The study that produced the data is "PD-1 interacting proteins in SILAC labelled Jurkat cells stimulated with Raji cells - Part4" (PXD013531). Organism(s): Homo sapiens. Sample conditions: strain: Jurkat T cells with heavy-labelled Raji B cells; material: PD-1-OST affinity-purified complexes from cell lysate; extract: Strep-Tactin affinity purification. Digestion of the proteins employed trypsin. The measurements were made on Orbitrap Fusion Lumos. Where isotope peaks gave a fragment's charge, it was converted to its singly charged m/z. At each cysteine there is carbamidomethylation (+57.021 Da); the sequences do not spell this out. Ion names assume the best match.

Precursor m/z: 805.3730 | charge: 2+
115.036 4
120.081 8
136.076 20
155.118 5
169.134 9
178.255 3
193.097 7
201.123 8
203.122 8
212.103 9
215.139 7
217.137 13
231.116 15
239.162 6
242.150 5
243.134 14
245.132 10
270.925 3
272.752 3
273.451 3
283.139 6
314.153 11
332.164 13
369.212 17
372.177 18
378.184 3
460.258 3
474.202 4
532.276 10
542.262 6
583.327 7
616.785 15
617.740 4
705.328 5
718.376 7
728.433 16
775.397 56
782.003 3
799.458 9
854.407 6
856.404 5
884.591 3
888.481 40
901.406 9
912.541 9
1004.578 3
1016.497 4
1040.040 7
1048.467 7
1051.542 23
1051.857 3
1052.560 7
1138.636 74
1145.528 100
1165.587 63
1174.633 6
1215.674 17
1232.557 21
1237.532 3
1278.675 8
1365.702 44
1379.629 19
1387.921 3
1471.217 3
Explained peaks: {"1145.528": "y9", "1232.557": "y10", "1379.629": "y11", "372.177": "internal IEE", "616.785": "y10++", "231.116": "b2", "901.406": "y7", "120.081": "imm(F)", "203.122": "a2", "1048.467": "y8", "474.202": "y3", "378.184": "b3"}
Suggested sequence: VMFSPFGQIEECR[+10.0083]
Probability: 99%
Next best: none close
Molecular formula: C64[13C]6H106N14[15N]4O21S2
Calculated mass: 1608.7304 Da
Precursor mass error: +0.6 ppm
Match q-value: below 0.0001
Species: Homo sapiens
Precursor neutral mass: 1608.731 Da
Stretches of unproven order: V1-M2, G7-E10, E11-R13